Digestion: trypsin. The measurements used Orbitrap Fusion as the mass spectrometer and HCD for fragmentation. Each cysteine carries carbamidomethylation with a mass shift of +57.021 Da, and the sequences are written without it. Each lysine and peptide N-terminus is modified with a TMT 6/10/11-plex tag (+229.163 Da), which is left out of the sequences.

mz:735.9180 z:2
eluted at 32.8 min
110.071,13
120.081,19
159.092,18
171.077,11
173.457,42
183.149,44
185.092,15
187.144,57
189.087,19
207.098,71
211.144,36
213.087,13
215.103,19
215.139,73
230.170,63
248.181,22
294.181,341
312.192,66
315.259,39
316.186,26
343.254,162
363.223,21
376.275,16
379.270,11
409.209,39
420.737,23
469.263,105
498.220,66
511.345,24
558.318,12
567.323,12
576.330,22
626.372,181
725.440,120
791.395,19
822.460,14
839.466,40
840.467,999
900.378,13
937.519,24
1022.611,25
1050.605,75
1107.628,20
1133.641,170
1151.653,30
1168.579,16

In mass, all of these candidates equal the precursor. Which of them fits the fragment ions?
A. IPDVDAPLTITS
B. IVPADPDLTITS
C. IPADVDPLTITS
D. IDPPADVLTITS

Best fit: C

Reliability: firm, 99%
Fragment matches: 840.467 = b(6), 294.181 = int(PLT-H2O), 626.372 = b(4), 1133.641 = b(9)-H2O, 343.254 = b(1), 725.440 = b(5), 1050.605 = b(8), 215.139 = int(LT), 207.098 = y(2), 312.192 = int(PLT), 498.220 = int(PADVD), 230.170 = tag ion, 187.144 = int(LT-CO), 183.149 = int(PL-CO), 315.259 = a(1), 211.144 = int(PL), 1151.653 = b(9), 316.186 = int(TIT), 1022.611 = a(8), 937.519 = b(7), 511.345 = b(3), 189.087 = y(2)-H2O, 215.103 = int(DV), 185.092 = int(DP-CO), 822.460 = b(6)-H2O, 213.087 = int(DP)